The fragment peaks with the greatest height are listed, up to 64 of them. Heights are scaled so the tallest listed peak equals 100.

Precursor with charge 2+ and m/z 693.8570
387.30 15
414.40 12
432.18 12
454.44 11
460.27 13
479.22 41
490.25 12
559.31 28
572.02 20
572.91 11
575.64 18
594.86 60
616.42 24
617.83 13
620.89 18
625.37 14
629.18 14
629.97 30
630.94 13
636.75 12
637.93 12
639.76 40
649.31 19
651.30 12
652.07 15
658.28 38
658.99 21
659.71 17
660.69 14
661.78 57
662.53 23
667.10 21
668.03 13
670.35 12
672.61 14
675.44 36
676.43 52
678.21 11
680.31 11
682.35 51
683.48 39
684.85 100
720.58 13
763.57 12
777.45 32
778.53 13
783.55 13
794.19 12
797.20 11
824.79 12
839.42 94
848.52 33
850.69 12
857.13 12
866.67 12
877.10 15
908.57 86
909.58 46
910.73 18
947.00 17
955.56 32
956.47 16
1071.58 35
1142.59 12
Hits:
1. M(+15.99)PAYPWLVEHK	0.98
Modified residues: oxidation on M1 | Precursor mass error: +13.9 ppm | Backbone bonds with an ion: 4 of 10 | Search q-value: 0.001 | Measured neutral mass: 1385.699 Da | Residues the ladder does not order: M1-P2, P5-W6, L7-K11
Matched peaks:
m/z 479.22: b4
m/z 572.02: y9++
m/z 625.37: y5
m/z 684.85: prec-H2O++
m/z 908.57: y7
m/z 909.58: y7 isotope
m/z 1071.58: y8
m/z 1142.59: y9

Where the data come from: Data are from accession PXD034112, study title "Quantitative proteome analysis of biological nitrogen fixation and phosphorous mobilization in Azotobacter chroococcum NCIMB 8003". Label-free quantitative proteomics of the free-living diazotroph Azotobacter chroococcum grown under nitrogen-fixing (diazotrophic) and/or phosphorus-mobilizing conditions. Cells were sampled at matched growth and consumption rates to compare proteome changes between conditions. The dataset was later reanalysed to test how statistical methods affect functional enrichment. Recorded for this sample: organism: Azotobacter chroococcum; strain: NCIMB 8003; material: cells. Peptides were produced with trypsin as the protease. Recorded with CID fragmentation (instrument: Orbitrap Fusion). Fragment masses are of low resolution, good to about 0.5 m/z.